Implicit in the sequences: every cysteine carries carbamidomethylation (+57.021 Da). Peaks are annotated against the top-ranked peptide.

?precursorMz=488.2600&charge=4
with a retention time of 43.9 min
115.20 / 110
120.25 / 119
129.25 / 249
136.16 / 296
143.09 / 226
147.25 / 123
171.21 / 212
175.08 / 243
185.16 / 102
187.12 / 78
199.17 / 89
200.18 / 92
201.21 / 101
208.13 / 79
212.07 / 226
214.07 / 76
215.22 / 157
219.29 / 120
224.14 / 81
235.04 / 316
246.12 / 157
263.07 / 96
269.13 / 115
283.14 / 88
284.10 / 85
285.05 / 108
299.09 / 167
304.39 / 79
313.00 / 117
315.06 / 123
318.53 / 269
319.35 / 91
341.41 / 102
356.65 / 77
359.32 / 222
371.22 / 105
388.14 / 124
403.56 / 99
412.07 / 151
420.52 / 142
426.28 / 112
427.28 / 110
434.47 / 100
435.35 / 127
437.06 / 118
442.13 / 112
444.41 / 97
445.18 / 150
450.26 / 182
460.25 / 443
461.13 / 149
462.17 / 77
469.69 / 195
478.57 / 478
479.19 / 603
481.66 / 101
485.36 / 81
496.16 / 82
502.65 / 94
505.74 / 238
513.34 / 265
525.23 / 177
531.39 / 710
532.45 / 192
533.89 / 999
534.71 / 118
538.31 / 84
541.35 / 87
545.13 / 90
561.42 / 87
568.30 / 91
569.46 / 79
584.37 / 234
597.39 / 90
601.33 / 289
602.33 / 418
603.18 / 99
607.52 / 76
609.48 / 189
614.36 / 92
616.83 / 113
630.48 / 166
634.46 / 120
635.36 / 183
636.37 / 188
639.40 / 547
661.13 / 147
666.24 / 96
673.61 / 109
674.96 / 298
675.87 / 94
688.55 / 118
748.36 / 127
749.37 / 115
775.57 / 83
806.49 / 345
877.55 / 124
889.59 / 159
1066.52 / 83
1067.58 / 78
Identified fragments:
175.08: y1
246.12: y2
359.32: y3
460.25: y4
531.39: y5
602.33: y6
673.61: y7
1066.52: b10
533.89: b10 2+
639.40: b12 2+
674.96: b13 2+
513.34: y5-H2O
584.37: y6-H2O
208.13: b2-H2O
120.25: Imm-F
461.13: y4 M+1
532.45: y5 M+1
603.18: y6 M+1
Matches: {"KPDHFLEAAGPNAAATIAR": "99%"}
Theoretical neutral mass: 1949.0119 Da
Mass error: -0.5 ppm
Cleavages seen: 8 of 18
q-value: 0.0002
Species: Methylorubrum extorquens
Precursor neutral mass: 1949.011 Da
Order taken from the database: K1-G10, P11-N12

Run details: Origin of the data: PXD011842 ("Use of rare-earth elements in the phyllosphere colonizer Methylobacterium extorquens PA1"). Origin (species): Methylorubrum extorquens PA1. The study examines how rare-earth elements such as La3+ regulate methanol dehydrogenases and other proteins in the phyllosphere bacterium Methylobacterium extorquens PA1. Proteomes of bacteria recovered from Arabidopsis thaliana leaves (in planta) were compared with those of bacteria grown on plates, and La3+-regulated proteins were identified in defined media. The digesting enzyme was trypsin. Fragmentation: HCD; instrument: Orbitrap Fusion. MS2 resolution: low (0.5 m/z tolerance).